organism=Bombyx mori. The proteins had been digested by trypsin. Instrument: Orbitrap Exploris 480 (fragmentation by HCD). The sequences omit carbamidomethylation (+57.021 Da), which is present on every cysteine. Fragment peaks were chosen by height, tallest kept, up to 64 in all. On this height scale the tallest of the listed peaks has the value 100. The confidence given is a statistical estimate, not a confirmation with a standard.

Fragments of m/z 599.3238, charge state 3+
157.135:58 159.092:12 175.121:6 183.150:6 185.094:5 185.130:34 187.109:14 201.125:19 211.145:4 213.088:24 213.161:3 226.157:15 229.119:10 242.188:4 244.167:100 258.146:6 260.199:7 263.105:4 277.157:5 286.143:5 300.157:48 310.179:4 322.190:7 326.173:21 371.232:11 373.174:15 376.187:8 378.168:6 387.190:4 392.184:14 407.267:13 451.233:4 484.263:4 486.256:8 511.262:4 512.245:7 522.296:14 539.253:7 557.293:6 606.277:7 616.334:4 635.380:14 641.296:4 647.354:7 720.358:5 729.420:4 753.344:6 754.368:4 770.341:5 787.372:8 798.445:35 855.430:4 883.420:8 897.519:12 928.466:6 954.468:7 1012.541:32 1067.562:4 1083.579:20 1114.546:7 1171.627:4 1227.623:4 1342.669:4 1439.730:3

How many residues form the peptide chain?
The peptide has 15 residues.

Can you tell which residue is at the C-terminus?
The residue is lysine (K).

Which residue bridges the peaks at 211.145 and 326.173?
Measured gap 115.028 versus residue mass 115.027: a match to aspartate (D).

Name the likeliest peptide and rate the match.
LPDLWEELAIKEDPK
Reliability: confident, 99%

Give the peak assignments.
* 159.092 = imm. W
* 183.150 = a2
* 211.145 = b2
* 226.157 = y2-H2O
* 244.167 = y2
* 300.157 = y5-NH3++
* 326.173 = b3
* 371.232 = int IKE
* 373.174 = int KED
* 486.256 = int IKED
* 616.334 = y5
* 641.296 = int PDLWE
* 729.420 = y6
* 770.341 = int PDLWEE
* 855.430 = a7
* 883.420 = b7
* 1171.627 = y10
Likely also present: LADVYLDFIK [z=2] - b2 185.130, y2 260.199, y3 407.267, y4 522.296, y5 635.380, y6 798.445, y7 897.519, y8 1012.541, y9 1083.579